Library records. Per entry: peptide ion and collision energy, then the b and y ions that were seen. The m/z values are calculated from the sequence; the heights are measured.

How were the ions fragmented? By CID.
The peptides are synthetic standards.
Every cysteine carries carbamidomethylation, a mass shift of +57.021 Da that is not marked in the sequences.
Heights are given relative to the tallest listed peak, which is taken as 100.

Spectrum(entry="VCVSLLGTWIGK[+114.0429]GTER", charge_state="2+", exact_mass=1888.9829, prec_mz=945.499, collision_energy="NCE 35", mz_values=[304.16, 359.17, 405.21, 446.21, 462.23, 559.29, 581.30, 609.81, 666.36, 672.37, 704.37, 714.89, 722.90, 729.40, 743.40, 761.39, 766.41, 815.95, 830.44, 858.44, 874.47, 895.96, 1016.52, 1060.55, 1129.61, 1161.60, 1186.63, 1218.62, 1331.71, 1428.77, 1444.79, 1485.79, 1531.82, 1586.84, 1630.89, 1715.88], intensity_values=[1, 2, 2, 2, 19, 4, 3, 3, 1, 9, 14, 3, 2, 3, 3, 80, 5, 8, 4, 2, 41, 3, 5, 35, 8, 24, 2, 100, 35, 10, 6, 1, 10, 1, 3, 2], label=["y2", "b3", "y3", "b4", "y4", "b5", "y9++", "y10++", "y11++", "b6", "y5", "b12++", "y12++", "b7", "b13++", "y6", "y13++", "y14++", "b8", "b15++", "y7", "y15++", "b9", "y8", "b10", "y9", "b11", "y10", "y11", "b12", "y12", "b13", "y13", "b14", "y14", "b15"])

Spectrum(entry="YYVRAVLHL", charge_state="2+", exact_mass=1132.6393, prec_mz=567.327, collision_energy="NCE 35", mz_values=[269.16, 327.13, 382.24, 404.26, 481.31, 485.80, 501.78, 552.35, 582.30, 653.34, 708.45, 752.41, 807.52, 865.49, 1002.55], intensity_values=[17, 3, 7, 3, 1, 2, 100, 2, 2, 2, 4, 19, 7, 75, 2], label=["y2", "b2", "y3", "y7++", "y4", "y8++", "b8++", "y5", "b4", "b5", "y6", "b6", "y7", "b7", "b8"])

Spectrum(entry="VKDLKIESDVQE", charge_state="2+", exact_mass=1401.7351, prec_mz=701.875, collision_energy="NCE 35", mz_values=[228.17, 276.12, 343.20, 375.19, 413.76, 456.28, 457.27, 474.24, 490.21, 514.78, 530.78, 564.32, 577.25, 584.38, 588.29, 628.35, 652.34, 819.37, 826.50, 913.54, 947.47, 1028.56, 1060.55, 1127.63, 1175.58, 1255.69], intensity_values=[8, 14, 11, 8, 2, 16, 5, 6, 4, 15, 5, 16, 15, 26, 7, 100, 39, 19, 44, 28, 15, 33, 22, 68, 29, 6], label=["b2", "y2", "b3", "y3", "b7++", "b4", "b8++", "y8++", "y4", "b9++", "y9++", "b10++", "y5", "b5", "y10++", "b11++", "y11++", "y7", "b7", "b8", "y8", "b9", "y9", "b10", "y10", "b11"])

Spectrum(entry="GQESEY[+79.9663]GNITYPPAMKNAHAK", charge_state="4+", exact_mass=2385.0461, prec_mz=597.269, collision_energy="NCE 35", mz_values=[186.09, 315.13, 355.21, 355.53, 402.16, 409.88, 426.25, 443.56, 481.26, 484.26, 519.27, 531.20, 532.79, 538.28, 540.29, 614.32, 619.29, 664.84, 691.32, 721.38, 734.33, 747.32, 774.23, 777.02, 778.41, 831.26, 928.43, 945.30, 967.51, 1058.38], intensity_values=[2, 3, 1, 1, 1, 6, 1, 9, 5, 3, 3, 7, 43, 2, 5, 82, 3, 100, 5, 6, 5, 1, 4, 2, 3, 3, 2, 25, 1, 3], label=["b2", "b3", "y3", "y10+++", "b4", "y11+++", "y4", "y12+++", "y13+++", "y9++", "y14+++", "b5", "y10++", "y15+++", "y5", "y11++", "y16+++", "y12++", "y18+++", "y13++", "y19+++", "b20+++", "b6", "y20+++", "y14++", "b7", "y16++", "b8", "y9", "b9"])

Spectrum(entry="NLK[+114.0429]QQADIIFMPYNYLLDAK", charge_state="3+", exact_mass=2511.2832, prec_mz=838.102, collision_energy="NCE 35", mz_values=[333.18, 446.26, 470.27, 513.27, 548.79, 559.34, 569.81, 598.33, 614.31, 643.35, 687.84, 708.87, 722.41, 726.39, 744.38, 757.40, 797.43, 800.93, 858.44, 895.95, 912.45, 977.48, 999.51, 1022.02, 1025.54, 1034.02, 1090.56, 1096.57, 1138.62, 1143.09, 1148.08, 1183.60, 1227.61, 1285.69, 1374.68, 1416.73], intensity_values=[2, 3, 5, 5, 33, 2, 14, 2, 16, 20, 5, 24, 3, 4, 3, 2, 4, 2, 1, 2, 3, 1, 4, 1, 10, 2, 6, 100, 11, 4, 5, 2, 15, 6, 12, 8], label=["y3", "y4", "b3", "b8++", "y9++", "y5", "b9++", "b4", "y10++", "b10++", "y11++", "b11++", "y6", "b5", "y12++", "b12++", "b6", "y13++", "y14++", "b14++", "b7", "b15++", "y8", "y17++", "b8", "b16++", "b17++", "y9", "b9", "y18++", "b18++", "b19++", "y10", "b10", "y11", "b11"])

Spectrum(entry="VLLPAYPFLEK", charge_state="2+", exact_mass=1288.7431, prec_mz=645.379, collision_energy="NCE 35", mz_values=[213.16, 326.24, 482.76, 494.33, 539.30, 595.84, 633.36, 657.40, 796.42, 867.46, 964.51, 1014.60, 1077.60, 1143.64], intensity_values=[14, 19, 51, 3, 42, 3, 7, 2, 6, 4, 100, 1, 11, 2], label=["b2", "b3", "y8++", "b5", "y9++", "y10++", "y5", "b6", "y6", "y7", "y8", "b9", "y9", "b10"])